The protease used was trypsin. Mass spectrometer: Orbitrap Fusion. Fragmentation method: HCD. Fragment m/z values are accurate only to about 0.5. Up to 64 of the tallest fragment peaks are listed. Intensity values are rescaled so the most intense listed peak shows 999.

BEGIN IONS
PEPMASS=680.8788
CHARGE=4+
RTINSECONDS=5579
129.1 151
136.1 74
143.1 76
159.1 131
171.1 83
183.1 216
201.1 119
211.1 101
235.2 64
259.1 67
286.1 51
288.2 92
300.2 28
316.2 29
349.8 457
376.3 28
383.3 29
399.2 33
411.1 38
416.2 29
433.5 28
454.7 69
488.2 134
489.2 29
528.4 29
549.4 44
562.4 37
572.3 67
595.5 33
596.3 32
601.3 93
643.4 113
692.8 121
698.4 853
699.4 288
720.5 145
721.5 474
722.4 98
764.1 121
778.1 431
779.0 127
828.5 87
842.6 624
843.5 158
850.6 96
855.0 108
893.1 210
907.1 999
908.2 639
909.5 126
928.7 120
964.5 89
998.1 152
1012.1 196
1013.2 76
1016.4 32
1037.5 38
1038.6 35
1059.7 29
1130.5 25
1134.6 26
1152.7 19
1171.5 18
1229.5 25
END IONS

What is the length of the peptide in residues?
Peptide length = 23 residues.

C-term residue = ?
That is arginine (R).

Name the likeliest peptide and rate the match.
NRWDRPLFTVVGLEEPLPLAEIR
ID confidence: confident
Not ruled out: none close

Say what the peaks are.
288.2 y2 +IR
488.2 y4 +AE
601.3 y5 +L
698.4 y6 +P
349.8 y6^2
454.7 y8^2 +PL
1037.5 y9 +E
136.1 b2^2 +NR
572.3 b4 +WD
643.4 b10^2
692.8 b11^2 +V
721.5 b12^2 +G
778.1 b13^2 +L
842.6 b14^2 +E
907.1 b15^2 +E
1012.1 b17^2 +PL
399.2 y3-18
159.1 imm W
489.2 y4 M+1
699.4 y6 M+1

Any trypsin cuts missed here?
Missed after R2; count 1.